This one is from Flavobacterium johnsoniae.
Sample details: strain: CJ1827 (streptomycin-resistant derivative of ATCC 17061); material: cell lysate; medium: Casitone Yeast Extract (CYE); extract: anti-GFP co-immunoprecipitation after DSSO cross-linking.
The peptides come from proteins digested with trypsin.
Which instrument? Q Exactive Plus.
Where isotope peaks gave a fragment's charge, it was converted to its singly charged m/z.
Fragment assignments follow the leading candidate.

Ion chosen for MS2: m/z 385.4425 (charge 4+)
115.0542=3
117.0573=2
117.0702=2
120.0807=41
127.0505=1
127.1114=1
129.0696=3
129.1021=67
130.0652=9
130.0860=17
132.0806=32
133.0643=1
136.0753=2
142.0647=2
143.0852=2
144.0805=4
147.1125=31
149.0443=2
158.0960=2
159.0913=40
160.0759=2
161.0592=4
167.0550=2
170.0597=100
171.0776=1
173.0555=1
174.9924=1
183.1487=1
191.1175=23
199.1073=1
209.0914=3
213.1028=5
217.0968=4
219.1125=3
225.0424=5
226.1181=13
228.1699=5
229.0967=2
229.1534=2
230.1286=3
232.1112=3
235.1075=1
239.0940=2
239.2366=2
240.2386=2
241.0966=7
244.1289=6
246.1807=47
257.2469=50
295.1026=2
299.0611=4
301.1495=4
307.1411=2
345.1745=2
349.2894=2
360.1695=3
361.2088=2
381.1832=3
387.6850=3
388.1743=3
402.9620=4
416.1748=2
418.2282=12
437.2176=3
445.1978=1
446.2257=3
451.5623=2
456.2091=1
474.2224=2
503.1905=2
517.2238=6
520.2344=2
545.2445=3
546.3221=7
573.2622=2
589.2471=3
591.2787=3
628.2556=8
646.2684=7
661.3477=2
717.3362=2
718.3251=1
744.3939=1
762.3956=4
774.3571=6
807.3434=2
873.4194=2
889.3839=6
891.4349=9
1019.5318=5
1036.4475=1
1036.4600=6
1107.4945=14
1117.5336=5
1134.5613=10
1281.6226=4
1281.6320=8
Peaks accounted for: y1 +K (147.1125), y2 +V (246.1807), y3 +D (361.2088), y4 +G (418.2282), y5 +K (546.3221), y6 +D (661.3477), y7 +T (762.3956), y8 +E (891.4349), y8++ (446.2257), y9 +K (1019.5318), y10 +D (1134.5613), y11 +F (1281.6320), y12+++ +A (451.5623), y1-H2O (129.1021), y1-NH3 (130.0860), y2-H2O (228.1699), y2-NH3 (229.1534), y7-H2O (744.3939), y8-H2O (873.4194), y8-H2O++ (437.2176), y10-NH3 (1117.5336), a2 (230.1286), precursor-NH3++++ (381.1832), internal DKG (301.1495), internal TDK (345.1745), internal DKGD (416.1748), Imm-F (120.0807), Imm-W (159.0913)
Potential peptides:
1. WAFDKETDKGDVK (0.99)
Modifications: none
Elemental formula: C69H103N17O23
Precursor mass error: -0.2 ppm
Bonds covered: 12 of 12
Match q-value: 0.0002
Stretches of unproven order: none